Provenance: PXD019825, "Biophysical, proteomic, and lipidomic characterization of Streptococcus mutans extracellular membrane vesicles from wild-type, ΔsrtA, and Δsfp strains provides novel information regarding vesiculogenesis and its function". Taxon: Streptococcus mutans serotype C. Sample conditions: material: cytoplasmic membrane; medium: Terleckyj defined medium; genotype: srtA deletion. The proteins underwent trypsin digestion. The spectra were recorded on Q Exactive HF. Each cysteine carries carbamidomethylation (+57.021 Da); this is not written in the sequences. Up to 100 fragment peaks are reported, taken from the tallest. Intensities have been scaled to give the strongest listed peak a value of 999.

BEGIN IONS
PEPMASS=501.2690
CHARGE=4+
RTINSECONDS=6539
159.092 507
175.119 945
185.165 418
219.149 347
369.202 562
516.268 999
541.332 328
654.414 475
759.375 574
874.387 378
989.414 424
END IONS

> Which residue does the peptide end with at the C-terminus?
Arginine [R].

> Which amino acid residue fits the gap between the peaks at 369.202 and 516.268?
Delta = 147.066; match: phenylalanine (F) (residue mass 147.068).

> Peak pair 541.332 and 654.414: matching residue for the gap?
It works out to 113.082, which fits leucine or isoleucine (L/I) (residue mass 113.084).

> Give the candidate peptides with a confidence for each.
#1 KLGIELFVLDDGWFGHR, probability 0.99

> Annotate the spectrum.
159.092 = imm. W; 175.119 = y_1; 369.202 = y_3; 516.268 = y_4; 541.332 = b_5; 654.414 = b_6; 759.375 = y_6; 874.387 = y_7; 989.414 = y_8

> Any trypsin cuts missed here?
Cleavage was missed after K1, for a total of 1.

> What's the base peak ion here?
You are looking at y_4 at m/z 516.268, which corresponds to the last 4 residues (FGHR), charge 1+.

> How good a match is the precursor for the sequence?
The calculated m/z equals 501.2691; accordingly, the error equals -0.2 ppm.

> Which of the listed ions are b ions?
b5 and b6.